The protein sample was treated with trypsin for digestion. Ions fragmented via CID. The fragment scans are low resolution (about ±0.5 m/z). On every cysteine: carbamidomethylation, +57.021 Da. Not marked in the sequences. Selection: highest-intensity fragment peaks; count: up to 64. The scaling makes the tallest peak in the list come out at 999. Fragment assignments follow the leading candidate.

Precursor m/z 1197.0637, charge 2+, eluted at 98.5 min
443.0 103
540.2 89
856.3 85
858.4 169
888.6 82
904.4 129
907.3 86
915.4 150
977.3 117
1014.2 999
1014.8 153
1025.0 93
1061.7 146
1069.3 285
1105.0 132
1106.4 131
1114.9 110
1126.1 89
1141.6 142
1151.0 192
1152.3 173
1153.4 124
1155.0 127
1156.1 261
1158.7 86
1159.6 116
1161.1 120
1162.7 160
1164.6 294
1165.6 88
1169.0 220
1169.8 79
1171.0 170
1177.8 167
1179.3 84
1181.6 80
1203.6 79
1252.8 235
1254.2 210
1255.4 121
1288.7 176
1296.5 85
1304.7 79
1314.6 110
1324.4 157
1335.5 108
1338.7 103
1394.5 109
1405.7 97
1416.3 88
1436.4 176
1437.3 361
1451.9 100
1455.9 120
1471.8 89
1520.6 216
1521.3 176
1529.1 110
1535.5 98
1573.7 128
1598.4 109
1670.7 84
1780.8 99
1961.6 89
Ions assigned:
858.4 → y8
915.4 → y9 +G
1014.2 → y10 +V
1324.4 → y12 +YM(+15.99)
1471.8 → y13 +F
1670.7 → y15 +QA
1069.3 → b9
1535.5 → b13
Peptide: YDDLSEQAFYM(+15.99)VGGIEEVIAK - probable, 90%
Calculated mass: 2392.1144 Da
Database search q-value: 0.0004
Observed mass: 2392.113 Da